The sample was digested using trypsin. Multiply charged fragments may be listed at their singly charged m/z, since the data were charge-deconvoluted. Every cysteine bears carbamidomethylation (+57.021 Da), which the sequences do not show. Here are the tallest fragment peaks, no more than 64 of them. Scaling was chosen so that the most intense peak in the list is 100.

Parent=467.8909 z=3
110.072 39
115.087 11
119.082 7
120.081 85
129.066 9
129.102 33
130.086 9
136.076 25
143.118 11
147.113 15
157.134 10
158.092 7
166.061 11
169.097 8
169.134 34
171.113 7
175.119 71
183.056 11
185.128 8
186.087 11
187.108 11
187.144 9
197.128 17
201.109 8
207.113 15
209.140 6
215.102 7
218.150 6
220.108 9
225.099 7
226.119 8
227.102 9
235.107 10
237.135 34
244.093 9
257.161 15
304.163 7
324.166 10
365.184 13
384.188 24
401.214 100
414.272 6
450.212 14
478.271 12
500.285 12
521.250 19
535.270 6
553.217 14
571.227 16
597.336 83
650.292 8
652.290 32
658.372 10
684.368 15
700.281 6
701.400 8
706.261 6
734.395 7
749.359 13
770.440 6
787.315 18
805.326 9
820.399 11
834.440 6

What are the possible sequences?
* VHSCSFSPVPER 0.99

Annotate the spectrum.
{"y1 +R": 175.119, "y2 +E": 304.163, "y3 +P": 401.214, "y3++": 201.109, "y4 +V": 500.285, "y5 +P": 597.336, "y6 +S": 684.368, "b2 +VH": 237.135, "b3 +S": 324.166, "b5 +CS": 571.227, "b7 +FS": 805.326, "y1-NH3": 158.092, "y3-NH3": 384.188, "b5-H2O": 553.217, "b6-H2O": 700.281, "b7-H2O": 787.315, "a2": 209.140, "int. PV-CO": 169.134, "int. PV": 197.128, "int. SF-CO": 207.113, "int. HS": 225.099, "int. PE": 227.102, "int. SF": 235.107, "imm(H)": 110.072, "imm(F)": 120.081}